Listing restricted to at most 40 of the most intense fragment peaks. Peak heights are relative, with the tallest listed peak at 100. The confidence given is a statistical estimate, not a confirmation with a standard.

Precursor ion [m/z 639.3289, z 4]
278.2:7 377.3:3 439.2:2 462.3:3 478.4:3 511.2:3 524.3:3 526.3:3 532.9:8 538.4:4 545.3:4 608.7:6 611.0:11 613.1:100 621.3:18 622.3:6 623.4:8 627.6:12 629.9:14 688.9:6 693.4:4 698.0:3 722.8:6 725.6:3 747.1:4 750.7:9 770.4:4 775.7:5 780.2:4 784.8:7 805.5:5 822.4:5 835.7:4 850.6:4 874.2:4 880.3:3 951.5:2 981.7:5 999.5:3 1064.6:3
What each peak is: none
Possible sequences: none found
Neutral mass: 2553.286 Da

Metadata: Species: Homo sapiens. Sample conditions: strain: 293T; material: cell lysate; extract: streptavidin affinity purification. Peptides were produced with trypsin as the protease. The measurements were made on LTQ Orbitrap Velos. Fragment m/z values are accurate only to about 0.5.